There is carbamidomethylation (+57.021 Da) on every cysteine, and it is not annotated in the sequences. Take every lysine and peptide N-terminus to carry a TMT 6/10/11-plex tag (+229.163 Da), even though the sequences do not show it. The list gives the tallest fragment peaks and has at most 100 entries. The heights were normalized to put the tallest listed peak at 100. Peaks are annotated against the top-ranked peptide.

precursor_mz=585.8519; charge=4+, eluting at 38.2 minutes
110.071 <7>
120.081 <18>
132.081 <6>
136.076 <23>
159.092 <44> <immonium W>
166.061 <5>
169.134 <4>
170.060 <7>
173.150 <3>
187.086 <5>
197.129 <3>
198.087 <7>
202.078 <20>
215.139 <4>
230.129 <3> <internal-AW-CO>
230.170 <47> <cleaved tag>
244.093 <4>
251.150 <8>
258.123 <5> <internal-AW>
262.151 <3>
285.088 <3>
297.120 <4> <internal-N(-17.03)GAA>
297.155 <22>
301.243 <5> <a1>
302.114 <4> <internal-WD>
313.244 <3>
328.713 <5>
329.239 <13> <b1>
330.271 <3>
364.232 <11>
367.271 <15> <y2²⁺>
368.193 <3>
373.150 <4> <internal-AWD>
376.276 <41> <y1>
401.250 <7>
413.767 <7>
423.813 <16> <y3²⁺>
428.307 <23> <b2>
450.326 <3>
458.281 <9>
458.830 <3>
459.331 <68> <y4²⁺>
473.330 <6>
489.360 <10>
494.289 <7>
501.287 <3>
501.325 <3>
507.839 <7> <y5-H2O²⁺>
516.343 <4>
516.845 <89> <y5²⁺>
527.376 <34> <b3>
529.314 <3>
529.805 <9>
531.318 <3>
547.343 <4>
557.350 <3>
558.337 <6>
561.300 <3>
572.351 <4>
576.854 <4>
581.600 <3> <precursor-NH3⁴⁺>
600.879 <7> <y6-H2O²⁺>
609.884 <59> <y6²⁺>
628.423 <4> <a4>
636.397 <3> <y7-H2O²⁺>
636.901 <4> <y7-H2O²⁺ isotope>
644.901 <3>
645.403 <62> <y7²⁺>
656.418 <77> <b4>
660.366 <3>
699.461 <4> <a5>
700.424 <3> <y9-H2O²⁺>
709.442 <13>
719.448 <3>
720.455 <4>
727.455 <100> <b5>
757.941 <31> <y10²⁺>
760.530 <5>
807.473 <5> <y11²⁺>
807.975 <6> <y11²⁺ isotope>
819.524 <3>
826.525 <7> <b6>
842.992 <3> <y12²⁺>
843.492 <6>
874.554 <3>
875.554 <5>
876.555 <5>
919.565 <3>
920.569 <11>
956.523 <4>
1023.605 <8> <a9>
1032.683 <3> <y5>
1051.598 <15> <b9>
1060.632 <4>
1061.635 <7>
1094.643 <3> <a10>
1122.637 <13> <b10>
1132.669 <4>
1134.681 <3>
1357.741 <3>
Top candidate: VVVEAVN(-17.03)GAAWDALKK, probability 0.75 or none of these, probability 0.25
Precursor neutral mass: 2339.378 Da

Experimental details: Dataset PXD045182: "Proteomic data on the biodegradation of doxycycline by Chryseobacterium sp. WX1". The sample derives from Chryseobacterium sp. P567. Sample conditions: strain: WX1; material: cells; time: 24 h; medium: doxycycline degradation medium. Enzyme: trypsin. Instrument = Orbitrap Exploris 480; fragmentation = HCD.